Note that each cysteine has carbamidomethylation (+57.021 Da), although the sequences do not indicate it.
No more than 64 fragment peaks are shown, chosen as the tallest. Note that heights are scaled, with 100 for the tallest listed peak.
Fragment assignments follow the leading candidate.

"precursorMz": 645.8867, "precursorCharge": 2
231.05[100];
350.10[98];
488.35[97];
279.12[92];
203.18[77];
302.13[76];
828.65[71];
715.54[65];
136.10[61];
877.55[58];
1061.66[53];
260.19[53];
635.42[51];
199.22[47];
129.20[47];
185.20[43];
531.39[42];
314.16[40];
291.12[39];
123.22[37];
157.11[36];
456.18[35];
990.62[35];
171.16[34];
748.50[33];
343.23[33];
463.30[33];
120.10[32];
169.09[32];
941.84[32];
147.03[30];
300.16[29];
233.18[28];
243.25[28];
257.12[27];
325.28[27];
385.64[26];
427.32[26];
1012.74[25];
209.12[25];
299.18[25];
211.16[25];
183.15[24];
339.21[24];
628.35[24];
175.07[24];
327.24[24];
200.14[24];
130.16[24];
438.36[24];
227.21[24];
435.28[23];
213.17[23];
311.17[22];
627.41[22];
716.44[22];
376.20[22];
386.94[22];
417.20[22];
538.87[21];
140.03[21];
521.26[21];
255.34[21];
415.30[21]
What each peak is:
* 129.20 = y_1-H2O
* 147.03 = y_1
* 243.25 = y_2-NH3
* 260.19 = y_2
* 279.12 = b_2
* 350.10 = b_3
* 435.28 = a_4
* 463.30 = b_4
* 531.39 = y_5
* 627.41 = y_6-NH3
* 715.54 = y_7
* 716.44 = y_7 iso1
* 828.65 = y_8
* 941.84 = y_9
* 1012.74 = y_10
Peptide: YDAIIAIGTIIK, near certain
Formula: C61H103N13O17
Calculated monoisotopic mass: 1289.7595 Da
Mass error: -0.5 ppm
Intensity explained: 28%
From protein: 6,7-dimethyl-8-ribityllumazine synthase (ribH, Q9ZNM0)
Order not fixed by the main ion series: Y1-D2, A6-I7, G8-I10

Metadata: The analysed material came from Buchnera aphidicola str. APS (Acyrthosiphon pisum). Experimental condition: strain: APS (symbiont of Acyrthosiphon pisum); material: Buchnera cells isolated from pea aphids; host: Acyrthosiphon pisum line LSR1, 4th instar. The proteins had been digested by trypsin. The mass spectrometer was Orbitrap Fusion. Fragments were measured at unit resolution, so match them within 0.5 m/z.